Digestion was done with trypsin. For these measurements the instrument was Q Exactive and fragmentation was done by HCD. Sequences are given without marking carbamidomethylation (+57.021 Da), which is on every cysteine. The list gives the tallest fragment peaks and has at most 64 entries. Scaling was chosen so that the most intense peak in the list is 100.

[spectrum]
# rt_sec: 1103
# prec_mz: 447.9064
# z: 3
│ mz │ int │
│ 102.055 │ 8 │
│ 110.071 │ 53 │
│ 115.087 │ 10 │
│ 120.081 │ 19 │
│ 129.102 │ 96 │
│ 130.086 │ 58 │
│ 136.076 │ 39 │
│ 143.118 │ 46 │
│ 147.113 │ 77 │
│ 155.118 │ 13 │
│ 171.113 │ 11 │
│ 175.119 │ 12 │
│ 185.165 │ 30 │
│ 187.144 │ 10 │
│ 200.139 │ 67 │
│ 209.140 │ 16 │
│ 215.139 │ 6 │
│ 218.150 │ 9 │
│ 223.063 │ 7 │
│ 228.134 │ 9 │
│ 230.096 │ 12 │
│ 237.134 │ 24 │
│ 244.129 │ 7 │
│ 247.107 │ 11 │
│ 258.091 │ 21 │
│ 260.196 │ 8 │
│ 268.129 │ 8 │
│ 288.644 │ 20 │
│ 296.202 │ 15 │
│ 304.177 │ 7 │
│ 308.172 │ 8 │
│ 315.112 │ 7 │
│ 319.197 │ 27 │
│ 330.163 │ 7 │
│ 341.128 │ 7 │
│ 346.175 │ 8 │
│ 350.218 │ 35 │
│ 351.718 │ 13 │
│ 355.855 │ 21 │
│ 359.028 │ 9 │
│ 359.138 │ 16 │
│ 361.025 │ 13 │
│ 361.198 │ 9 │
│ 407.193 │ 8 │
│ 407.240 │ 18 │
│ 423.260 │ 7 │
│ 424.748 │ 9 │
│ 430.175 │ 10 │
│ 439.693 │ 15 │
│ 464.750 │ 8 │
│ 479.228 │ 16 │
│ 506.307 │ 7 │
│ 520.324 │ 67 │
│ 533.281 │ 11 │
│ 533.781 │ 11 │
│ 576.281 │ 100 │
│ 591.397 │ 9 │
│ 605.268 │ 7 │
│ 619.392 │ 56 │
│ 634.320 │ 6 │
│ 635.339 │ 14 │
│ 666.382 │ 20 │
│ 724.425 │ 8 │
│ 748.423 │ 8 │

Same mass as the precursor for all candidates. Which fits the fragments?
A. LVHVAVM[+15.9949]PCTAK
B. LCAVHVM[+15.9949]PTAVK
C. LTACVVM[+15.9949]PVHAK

A, which is LVHVAVM[+15.9949]PCTAK.

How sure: 99%
Peaks accounted for:
- 110.07: imm(H)
- 129.10: y1-H2O
- 130.09: y1-NH3
- 143.12: internal VA-CO
- 147.11: y1
- 171.11: internal VA
- 185.17: a2
- 200.14: y2-H2O
- 209.14: internal VH-CO
- 218.15: y2
- 230.10: internal PC-CO
- 237.13: internal VH
- 258.09: internal PC
- 288.64: y5 2+
- 308.17: internal HVA
- 319.20: y3
- 341.13: internal PCT-H2O
- 350.22: b3
- 359.14: internal PCT
- 407.24: internal VHVA
- 430.18: internal PCTA
- 479.23: y4
- 520.32: b5
- 576.28: y5
- 591.40: a6
- 619.39: b6
- 748.42: b7-H2O